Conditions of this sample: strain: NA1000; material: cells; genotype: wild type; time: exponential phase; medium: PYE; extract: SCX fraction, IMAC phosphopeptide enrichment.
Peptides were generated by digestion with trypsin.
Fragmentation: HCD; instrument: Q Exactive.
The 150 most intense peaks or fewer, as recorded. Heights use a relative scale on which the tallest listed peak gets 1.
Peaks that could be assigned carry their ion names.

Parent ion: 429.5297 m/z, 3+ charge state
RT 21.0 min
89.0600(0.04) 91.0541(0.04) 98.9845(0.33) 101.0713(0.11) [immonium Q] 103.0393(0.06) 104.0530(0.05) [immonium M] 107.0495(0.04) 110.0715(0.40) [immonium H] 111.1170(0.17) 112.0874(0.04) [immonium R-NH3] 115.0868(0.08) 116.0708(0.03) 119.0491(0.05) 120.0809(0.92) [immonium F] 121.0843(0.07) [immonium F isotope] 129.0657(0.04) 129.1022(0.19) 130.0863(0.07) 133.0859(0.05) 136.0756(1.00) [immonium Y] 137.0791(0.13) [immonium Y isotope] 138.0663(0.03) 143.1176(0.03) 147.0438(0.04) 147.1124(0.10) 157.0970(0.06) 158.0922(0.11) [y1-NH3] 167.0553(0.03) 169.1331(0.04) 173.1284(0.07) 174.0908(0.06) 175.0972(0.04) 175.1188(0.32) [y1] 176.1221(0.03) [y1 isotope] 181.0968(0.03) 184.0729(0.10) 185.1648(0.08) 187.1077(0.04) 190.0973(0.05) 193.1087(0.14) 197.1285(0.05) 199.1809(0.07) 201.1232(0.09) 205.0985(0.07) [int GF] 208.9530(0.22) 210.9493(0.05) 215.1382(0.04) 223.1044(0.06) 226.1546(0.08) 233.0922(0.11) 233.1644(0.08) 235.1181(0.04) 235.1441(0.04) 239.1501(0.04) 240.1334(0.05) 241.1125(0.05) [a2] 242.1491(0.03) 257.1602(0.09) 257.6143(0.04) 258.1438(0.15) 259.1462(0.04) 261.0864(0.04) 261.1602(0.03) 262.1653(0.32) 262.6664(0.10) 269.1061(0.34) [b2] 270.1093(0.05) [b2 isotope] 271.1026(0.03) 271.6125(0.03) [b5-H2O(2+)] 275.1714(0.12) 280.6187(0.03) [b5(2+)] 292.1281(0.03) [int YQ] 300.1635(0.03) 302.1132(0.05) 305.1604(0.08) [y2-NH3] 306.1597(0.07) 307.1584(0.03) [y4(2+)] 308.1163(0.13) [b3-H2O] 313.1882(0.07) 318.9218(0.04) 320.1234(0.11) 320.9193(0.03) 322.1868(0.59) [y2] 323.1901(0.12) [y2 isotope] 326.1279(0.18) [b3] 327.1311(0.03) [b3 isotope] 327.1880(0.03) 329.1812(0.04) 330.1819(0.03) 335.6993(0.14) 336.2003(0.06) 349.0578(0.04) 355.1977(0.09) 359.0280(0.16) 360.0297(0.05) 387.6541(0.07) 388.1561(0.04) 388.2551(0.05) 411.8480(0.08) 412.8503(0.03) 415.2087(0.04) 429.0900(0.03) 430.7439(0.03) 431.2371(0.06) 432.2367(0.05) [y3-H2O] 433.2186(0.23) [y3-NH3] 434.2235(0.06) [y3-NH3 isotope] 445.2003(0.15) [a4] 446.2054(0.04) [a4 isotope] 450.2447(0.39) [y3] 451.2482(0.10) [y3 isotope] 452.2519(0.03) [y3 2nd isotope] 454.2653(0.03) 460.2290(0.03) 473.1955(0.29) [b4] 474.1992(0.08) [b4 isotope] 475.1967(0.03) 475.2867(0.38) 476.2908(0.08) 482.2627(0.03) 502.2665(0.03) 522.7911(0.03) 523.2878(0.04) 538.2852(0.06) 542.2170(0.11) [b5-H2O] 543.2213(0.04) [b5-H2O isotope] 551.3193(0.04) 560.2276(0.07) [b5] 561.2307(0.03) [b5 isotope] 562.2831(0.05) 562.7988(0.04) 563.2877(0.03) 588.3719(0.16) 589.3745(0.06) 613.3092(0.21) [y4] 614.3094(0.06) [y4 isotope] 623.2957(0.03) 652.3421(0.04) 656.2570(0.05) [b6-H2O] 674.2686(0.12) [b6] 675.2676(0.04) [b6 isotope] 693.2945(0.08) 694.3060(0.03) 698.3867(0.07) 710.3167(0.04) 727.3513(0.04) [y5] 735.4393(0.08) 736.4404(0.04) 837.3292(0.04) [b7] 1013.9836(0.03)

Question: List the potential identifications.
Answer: {"HMGFSNYQFR": "99%"}

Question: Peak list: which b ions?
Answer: b2, b3, b4, b5, b6 and b7.